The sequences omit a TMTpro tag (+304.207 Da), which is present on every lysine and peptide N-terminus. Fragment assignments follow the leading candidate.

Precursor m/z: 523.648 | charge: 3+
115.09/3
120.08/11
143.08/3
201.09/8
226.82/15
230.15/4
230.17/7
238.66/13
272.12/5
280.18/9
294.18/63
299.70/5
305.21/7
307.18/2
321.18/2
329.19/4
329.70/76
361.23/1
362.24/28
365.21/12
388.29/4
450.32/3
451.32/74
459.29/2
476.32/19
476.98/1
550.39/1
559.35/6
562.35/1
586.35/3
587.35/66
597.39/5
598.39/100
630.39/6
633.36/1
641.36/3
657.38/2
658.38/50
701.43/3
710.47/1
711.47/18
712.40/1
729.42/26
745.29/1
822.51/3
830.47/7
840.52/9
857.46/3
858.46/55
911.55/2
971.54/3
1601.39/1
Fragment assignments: {"451.32": "y1 +K", "598.39": "y2 +F", "299.70": "y2(2+)", "711.47": "y3 +I", "840.52": "y4 +E", "911.55": "y5 +A", "362.24": "b1 +G", "459.29": "b2 +P", "587.35": "b3 +Q", "658.38": "b4 +A", "729.42": "b5 +A", "858.46": "b6 +E", "971.54": "b7 +I", "822.51": "y4-H2O", "641.36": "b4-NH3", "712.40": "b5-NH3", "559.35": "a3", "630.39": "a4", "701.43": "a5", "830.47": "a6", "115.09": "internal AA-CO", "143.08": "internal AA", "201.09": "internal AE", "272.12": "internal AAE", "120.08": "immonium F", "305.21": "tag ion"}
Sequence: GPQAAEIFK
Match probability: 0.99
Mods: only the fixed ones | Molecular formula: C60[13C]14H119N13[15N]4O19 | Bonds covered: 8 of 8 | Precursor neutral mass: 1567.922 Da | Order not fixed by the main ion series: none

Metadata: Digestion: trypsin. Mass spectrometer used: Orbitrap Fusion Lumos.